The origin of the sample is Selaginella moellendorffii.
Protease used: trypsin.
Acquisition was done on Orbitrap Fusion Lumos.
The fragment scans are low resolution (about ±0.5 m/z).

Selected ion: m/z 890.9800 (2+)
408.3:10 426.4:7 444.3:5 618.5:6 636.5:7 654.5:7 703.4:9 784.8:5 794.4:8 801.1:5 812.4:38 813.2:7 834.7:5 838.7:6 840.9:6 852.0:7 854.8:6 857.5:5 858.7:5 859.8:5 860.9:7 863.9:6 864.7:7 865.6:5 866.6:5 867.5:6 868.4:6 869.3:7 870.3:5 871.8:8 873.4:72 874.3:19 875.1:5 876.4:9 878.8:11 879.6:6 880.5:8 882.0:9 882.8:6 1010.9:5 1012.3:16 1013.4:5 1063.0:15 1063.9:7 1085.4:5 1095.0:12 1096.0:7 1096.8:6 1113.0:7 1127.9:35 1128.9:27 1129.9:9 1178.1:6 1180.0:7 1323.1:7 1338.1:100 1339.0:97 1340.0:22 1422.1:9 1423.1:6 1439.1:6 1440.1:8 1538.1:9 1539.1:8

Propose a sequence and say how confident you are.
TGPSTPLPDMVTIQVPK [very strong, 99%]

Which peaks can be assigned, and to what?
y7+ at 784.8; y10+ at 1127.9; y12+ at 1338.1; y15++ at 812.4; y16++ at 840.9; b5+ at 444.3; b7+ at 654.5; b15+ at 1538.1; b5-H2O+ at 426.4; b7-H2O+ at 636.5; a9+ at 838.7; y13-NH3+ or b14-NH3+ at 1422.1; parent-H2O++ at 882.0; y10+ iso1 at 1128.9; y12+ iso1 at 1339.0; b15+ iso1 at 1539.1

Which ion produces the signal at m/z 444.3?
The ion at m/z 444.3 is b5+, corresponding to the first 5 residues (TGPST), charge 1+.